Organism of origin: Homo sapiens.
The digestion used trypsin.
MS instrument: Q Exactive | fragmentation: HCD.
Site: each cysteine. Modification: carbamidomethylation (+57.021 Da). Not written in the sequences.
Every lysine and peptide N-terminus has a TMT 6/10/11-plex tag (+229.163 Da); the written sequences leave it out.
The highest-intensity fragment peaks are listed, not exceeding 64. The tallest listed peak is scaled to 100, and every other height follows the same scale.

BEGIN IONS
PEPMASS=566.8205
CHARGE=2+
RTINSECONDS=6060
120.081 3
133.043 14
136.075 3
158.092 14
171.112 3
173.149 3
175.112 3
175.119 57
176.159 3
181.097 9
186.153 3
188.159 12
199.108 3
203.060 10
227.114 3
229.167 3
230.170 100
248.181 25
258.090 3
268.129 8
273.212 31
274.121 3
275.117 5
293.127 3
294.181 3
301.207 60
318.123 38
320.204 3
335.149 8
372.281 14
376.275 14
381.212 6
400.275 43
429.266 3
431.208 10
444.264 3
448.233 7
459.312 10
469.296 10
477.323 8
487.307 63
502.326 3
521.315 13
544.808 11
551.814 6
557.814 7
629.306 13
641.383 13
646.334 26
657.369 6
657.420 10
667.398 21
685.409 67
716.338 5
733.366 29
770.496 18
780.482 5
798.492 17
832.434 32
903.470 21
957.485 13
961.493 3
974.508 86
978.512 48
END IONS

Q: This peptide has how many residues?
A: 8 amino acid residues.

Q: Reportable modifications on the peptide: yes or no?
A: The answer is no.

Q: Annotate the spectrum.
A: 175.12 = y1 +R | 335.15 = y2 +C | 448.23 = y3 +I | 646.33 = y5 +PT | 733.37 = y6 +S | 832.43 = y7 +V | 301.21 = b1 +A | 400.28 = b2 +V | 487.31 = b3 +S | 685.41 = b5 +PT | 798.49 = b6 +I | 158.09 = y1-17 | 318.12 = y2-17 | 431.21 = y3-17 | 629.31 = y5-17 | 716.34 = y6-17 | 469.30 = b3-18 | 667.40 = b5-18 | 780.48 = b6-18 | 273.21 = a1 | 372.28 = a2 | 459.31 = a3 | 770.50 = a6 | 557.81 = precursor-18^2+ | 171.11 = int. PT-28 | 181.10 = int. PT-18 | 199.11 = int. PT | 274.12 = int. IC | 133.04 = Imm-C(cam) | 230.17 = cleaved tag

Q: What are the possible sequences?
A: AVSPTICR 99%

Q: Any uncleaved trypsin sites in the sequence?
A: Missed cleavages: none.